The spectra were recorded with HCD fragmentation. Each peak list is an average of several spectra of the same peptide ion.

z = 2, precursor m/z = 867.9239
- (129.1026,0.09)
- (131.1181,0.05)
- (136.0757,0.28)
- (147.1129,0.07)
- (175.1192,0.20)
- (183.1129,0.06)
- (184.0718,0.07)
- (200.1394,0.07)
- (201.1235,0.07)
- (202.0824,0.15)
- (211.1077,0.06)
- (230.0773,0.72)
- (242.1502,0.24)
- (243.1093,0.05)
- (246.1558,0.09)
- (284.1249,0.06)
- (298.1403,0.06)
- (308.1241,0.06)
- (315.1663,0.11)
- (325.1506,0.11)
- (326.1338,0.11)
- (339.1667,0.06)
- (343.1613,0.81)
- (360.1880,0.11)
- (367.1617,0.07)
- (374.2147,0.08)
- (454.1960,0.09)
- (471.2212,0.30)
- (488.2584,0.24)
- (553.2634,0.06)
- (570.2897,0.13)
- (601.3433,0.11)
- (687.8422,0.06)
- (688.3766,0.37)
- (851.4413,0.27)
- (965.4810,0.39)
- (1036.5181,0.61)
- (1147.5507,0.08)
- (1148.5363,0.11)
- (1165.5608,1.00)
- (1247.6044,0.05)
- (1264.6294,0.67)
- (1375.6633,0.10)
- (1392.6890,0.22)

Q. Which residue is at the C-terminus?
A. Arginine, i.e. R.

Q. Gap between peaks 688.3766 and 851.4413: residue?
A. The residue matching the gap of 163.0647 is tyrosine (Y), residue mass 163.0633.

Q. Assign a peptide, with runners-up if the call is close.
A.
1) NDLQVEANYSINQAR [99%]

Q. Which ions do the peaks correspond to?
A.
y1	175.12
y2	246.16
y3	374.21
y4	488.26
y5	601.34
y6	688.38
y7	851.44
y8	965.48
y9	1036.52
y10	1165.56
y11	1264.63
y12	1392.69
b2	230.08
b3	343.16
b4	471.22
b5	570.29
y10-H2O	1147.55
y10-NH3	1148.54
y12-NH3	1375.66
y12-H2O²⁺	687.84
b3-H2O	325.15
b3-NH3	326.13
b4-NH3	454.20
b5-NH3	553.26
a2	202.08
a3	315.17
int SI-H2O	183.11
int SI	201.12
int LQ	242.15
int NQ	243.11
imm(Y)	136.08

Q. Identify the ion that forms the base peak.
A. That peak, m/z 1165.5608, is y10: the last 10 residues (EANYSINQAR), charge 1+.

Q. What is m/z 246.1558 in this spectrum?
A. Peak m/z 246.1558 -> y2: the last 2 residues (AR), charge 1+.

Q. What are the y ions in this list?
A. y1, y2, y3, y4, y5, y6, y7, y8, y9, y10, y11 and y12.